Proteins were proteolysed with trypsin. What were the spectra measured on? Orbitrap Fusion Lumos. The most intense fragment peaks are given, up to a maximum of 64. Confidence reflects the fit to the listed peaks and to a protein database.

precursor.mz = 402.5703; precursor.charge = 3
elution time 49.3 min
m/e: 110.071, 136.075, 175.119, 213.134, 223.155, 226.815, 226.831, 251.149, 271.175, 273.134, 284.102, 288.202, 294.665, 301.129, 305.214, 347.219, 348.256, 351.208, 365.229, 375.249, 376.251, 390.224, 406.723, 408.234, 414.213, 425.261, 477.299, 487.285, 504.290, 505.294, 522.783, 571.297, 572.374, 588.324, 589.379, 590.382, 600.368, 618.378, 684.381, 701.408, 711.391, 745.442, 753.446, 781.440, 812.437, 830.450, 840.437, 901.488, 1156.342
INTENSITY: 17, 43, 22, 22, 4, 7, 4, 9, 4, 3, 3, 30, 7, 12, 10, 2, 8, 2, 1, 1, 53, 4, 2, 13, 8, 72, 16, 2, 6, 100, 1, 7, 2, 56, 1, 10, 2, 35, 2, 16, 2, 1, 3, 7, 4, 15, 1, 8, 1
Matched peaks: 175.119 y1 +R; 288.202 y2 +L; 425.261 y3 +H; 213.134 y3++; 588.324 y4 +Y; 294.665 y4++; 701.408 y5 +L; 351.208 y5++; 830.450 y6 +E; 376.251 b1 +(+304.21)-A; 505.294 b2 +E; 618.378 b3 +L; 781.440 b4 +Y; 271.175 y2-NH3; 408.234 y3-NH3; 571.297 y4-NH3; 684.381 y5-NH3; 812.437 y6-H2O; 406.723 y6-H2O++; 487.285 b2-H2O; 600.368 b3-H2O; 348.256 a1; 477.299 a2; 590.382 a3; 753.446 a4; 223.155 int(HL-CO); 251.149 int(HL); 273.134 int(YH-CO); 301.129 int(YH); 414.213 int(LYH); 110.071 imm. H; 136.075 imm. Y; 305.214 intact tag
Putative peptide: (+304.21)-AELYHLR
Match probability: 0.99
Elemental formula: C49[13C]7H89N13[15N]2O14
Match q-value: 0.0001
Measured neutral mass: 1204.689 Da
Stretches of unproven order: none